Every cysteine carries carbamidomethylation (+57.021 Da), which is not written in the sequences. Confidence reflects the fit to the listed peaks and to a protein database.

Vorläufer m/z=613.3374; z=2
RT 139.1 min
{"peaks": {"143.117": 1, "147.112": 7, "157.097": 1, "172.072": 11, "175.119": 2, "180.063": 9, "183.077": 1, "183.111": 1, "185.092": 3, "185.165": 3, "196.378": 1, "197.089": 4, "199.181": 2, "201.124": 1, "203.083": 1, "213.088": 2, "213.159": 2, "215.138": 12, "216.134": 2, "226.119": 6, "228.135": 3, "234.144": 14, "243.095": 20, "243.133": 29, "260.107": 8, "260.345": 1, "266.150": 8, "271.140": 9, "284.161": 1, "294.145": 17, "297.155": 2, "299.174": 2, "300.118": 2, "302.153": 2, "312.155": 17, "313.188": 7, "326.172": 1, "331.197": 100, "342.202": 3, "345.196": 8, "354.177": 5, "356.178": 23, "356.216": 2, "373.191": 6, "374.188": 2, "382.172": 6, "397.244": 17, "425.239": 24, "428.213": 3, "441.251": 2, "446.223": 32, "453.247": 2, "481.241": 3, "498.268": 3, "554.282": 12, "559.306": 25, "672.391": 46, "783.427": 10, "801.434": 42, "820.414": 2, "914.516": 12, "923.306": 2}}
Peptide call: [Gln->pyro-Glu]-QTVLEIIDPSK (high, 99%)
Calculated monoisotopic mass: 1224.6602 Da; Precursor error: +0.1 ppm; From protein: Lon protease (lon, Q6MH16); Residues the ladder does not order: Q1-T2
What each peak is: y3 at 331.197, y6 at 672.391, y7 at 801.434, y4 at 446.223, int. LE at 243.133, y5 at 559.306, b4 at 425.239, b3-H2O at 294.145, a4 at 397.244, b3 at 312.155, y2 at 234.144, b5 at 554.282, int. LE-CO at 215.138, y8 at 914.516, y7-H2O at 783.427, y1 at 147.112, y3-H2O at 313.188, y4-H2O at 428.213, int. VL-CO at 185.165, int. VLE at 342.202, a2 at 185.092, int. LEI at 356.216, y2-H2O at 216.134, int. DPS at 300.118, int. VL at 213.159, b2 at 213.088, a3 at 284.161, int. IDP at 326.172, int. TV at 201.124, int. TV-H2O at 183.111

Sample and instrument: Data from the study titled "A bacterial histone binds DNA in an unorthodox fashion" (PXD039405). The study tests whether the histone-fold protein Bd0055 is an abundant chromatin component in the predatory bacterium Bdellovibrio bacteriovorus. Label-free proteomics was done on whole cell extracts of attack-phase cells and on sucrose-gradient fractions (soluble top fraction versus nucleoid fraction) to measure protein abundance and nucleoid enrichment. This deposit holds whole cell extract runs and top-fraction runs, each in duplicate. The enzyme used for digestion was trypsin. The fragmentation method was HCD.